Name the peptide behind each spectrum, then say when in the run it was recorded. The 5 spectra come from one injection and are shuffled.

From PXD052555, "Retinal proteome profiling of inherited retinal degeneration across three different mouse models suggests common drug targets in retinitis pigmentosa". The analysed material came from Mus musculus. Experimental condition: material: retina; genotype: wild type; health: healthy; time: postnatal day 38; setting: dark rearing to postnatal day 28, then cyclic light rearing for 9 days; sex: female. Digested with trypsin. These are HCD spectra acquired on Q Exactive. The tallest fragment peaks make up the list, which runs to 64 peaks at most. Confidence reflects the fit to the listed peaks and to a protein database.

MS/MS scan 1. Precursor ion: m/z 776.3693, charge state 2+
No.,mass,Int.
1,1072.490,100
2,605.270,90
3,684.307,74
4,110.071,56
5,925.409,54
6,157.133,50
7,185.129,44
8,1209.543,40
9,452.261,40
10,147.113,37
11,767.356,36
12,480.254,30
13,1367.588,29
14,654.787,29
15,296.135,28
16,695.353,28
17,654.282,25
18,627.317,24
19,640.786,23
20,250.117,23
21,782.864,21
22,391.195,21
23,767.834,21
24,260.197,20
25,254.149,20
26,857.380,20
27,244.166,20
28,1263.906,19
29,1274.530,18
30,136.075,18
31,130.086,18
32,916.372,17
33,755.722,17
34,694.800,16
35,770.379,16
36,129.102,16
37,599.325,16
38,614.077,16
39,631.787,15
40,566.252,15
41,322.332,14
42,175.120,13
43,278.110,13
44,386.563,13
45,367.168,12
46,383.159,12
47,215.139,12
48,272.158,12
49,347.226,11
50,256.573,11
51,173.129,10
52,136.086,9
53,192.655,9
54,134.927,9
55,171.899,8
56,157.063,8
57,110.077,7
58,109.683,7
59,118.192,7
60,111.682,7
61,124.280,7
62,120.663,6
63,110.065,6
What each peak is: {"y1 +K": 147.113, "y2 +L": 260.197, "y3 +S": 347.226, "y7": 695.353, "y9 +DD": 925.409, "y10 +F": 1072.490, "y11 +H": 1209.543, "y11^2": 605.270, "y12^2 +A": 640.786, "y13 +S": 1367.588, "y13^2": 684.307, "b2 +AI": 185.129, "b3 +S": 272.158, "b5 +AH": 480.254, "b6 +F": 627.317, "b8 +DD": 857.380, "y1-H2O": 129.102, "y1-NH3": 130.086, "y12-H2O^2": 631.787, "b3-H2O": 254.149, "b13-H2O": 1274.530, "a2": 157.133, "a3": 244.166, "a5": 452.261, "a6": 599.325, "precursor-H2O^2": 767.356, "int SAH": 296.135, "immonium H": 110.071}
Top hit: AISAHFDDSSSSSLK
Estimated probability: 0.99
Retention time: 48.7 min

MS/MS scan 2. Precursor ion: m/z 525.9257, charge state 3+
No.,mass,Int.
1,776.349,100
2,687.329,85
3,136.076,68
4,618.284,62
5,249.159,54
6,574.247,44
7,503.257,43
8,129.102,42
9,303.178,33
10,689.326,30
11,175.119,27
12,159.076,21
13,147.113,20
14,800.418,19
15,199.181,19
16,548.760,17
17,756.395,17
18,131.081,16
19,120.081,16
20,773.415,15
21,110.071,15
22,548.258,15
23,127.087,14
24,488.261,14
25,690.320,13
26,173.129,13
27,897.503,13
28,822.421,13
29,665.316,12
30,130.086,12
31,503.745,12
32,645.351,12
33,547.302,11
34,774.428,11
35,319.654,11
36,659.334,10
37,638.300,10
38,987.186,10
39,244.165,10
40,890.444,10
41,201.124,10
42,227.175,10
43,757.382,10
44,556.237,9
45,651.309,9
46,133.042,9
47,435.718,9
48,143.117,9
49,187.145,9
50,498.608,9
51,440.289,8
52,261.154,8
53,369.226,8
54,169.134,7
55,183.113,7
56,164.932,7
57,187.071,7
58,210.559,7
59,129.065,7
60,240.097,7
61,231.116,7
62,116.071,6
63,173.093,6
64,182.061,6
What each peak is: {"y1 +R": 175.119, "y2 +Q": 303.178, "y4 +AE": 503.257, "y5 +D": 618.284, "y6 +A": 689.326, "y7 +S": 776.349, "b6": 574.247, "b7 +L": 687.329, "b8 +I": 800.418, "b2-NH3": 183.113, "b6-H2O": 556.237, "b9-NH3^2": 435.718, "a7": 659.334}
Top hit: KADGSDLISADAEQR
Estimated probability: 0.99
Retention time: 42.2 min

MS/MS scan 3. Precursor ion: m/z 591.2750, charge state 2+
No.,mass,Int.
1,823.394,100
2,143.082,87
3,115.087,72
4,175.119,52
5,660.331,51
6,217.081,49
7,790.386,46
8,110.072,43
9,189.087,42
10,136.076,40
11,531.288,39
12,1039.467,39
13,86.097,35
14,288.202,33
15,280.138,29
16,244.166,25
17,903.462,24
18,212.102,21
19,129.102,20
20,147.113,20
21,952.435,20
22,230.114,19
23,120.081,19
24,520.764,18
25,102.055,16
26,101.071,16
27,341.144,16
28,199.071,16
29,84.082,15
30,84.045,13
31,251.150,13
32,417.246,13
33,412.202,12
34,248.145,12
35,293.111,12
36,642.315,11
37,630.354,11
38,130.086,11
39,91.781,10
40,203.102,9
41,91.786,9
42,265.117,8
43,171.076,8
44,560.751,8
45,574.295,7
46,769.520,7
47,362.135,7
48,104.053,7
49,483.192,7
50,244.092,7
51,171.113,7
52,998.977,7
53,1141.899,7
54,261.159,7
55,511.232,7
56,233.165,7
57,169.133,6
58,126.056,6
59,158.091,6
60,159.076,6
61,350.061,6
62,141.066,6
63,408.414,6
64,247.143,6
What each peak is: {"y1 +R": 175.119, "y2 +I": 288.202, "y3 +E": 417.246, "y4 +N": 531.288, "y5 +E": 660.331, "y6 +Y": 823.394, "y6^2": 412.202, "y7 +E": 952.435, "y8 +S": 1039.467, "b2 +AA": 143.082, "b3 +S": 230.114, "y1-NH3": 158.091, "y5-H2O": 642.315, "y8-H2O^2": 511.232, "b3-H2O": 212.102, "b4-H2O": 341.144, "a2": 115.087, "int AS-H2O": 141.066, "int AS": 159.076, "int SE-CO": 189.087, "int SE-H2O": 199.071, "int SE": 217.081, "int EN": 244.092, "int EY-CO": 265.117, "int EY": 293.111, "immonium E-H2O": 84.045, "immonium L/I": 86.097, "immonium E": 102.055, "immonium Y": 136.076}
Top hit: AASEYENEIR
Estimated probability: 0.99
Retention time: 40.2 min

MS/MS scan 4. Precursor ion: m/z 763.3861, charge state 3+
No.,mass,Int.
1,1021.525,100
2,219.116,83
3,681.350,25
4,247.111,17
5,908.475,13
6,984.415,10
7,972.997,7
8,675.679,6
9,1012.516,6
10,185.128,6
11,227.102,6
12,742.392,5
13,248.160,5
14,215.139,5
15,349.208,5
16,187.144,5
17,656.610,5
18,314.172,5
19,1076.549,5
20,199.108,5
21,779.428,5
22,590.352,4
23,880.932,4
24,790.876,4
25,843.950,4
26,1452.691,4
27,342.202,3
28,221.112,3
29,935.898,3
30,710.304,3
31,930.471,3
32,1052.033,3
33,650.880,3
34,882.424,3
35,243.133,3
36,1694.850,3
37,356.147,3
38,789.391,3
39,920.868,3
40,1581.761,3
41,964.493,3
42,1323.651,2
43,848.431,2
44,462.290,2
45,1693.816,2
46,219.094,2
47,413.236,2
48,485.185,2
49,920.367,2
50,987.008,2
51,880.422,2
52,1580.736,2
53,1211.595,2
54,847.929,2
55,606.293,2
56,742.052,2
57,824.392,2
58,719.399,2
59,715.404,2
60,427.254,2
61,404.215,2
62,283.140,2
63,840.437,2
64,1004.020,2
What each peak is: {"y2 +TK": 248.160, "y3 +T": 349.208, "y4 +L": 462.290, "y5 +Q": 590.352, "y6 +E": 719.399, "y11^2": 650.880, "y12^2 +E": 715.404, "y13^2 +Q": 779.428, "y14^2 +E": 843.950, "y15^2 +E": 908.475, "y16^2 +E": 972.997, "y17^2 +P": 1021.525, "y17^3": 681.350, "b2 +M(+15.99)V": 247.111, "y16-NH3^2": 964.493, "y17-H2O^2": 1012.516, "a2": 219.116, "precursor-CH4SO^3": 742.052, "int LT-CO": 187.144, "int PE-CO": 199.108, "int LT": 215.139, "int PE": 227.102, "int EL": 243.133, "int PEE": 356.147, "int PEEE": 485.185}
Top hit: M(+15.99)VPEEEQELRAQLEQLTTK
Estimated probability: 0.99
Retention time: 109.6 min

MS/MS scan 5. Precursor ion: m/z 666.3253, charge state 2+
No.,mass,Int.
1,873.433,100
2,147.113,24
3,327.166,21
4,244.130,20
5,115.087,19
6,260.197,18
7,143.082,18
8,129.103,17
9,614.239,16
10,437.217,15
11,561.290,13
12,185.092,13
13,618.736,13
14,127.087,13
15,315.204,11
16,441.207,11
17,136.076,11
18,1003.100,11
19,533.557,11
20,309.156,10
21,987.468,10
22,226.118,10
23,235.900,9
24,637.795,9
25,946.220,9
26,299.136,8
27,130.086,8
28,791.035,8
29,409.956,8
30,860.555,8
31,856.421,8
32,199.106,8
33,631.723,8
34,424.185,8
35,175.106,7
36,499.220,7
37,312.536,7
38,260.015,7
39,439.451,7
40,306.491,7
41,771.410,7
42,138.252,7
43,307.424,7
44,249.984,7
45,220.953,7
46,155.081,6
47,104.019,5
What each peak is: {"y1 +K": 147.113, "y2 +L": 260.197, "y5 +GED": 561.290, "y8 +PSQ": 873.433, "y8^2": 437.217, "y9 +N": 987.468, "b2 +AA": 143.082, "b3 +T": 244.130, "y1-H2O": 129.103, "y1-NH3": 130.086, "b3-H2O": 226.118, "b4-H2O": 327.166, "b5-H2O": 441.207, "a2": 115.087, "int PS": 185.092, "int NPS": 299.136, "int PSQGED": 614.239}
Top hit: AATTNPSQGEDLK
Estimated probability: 0.99
Retention time: 24.1 min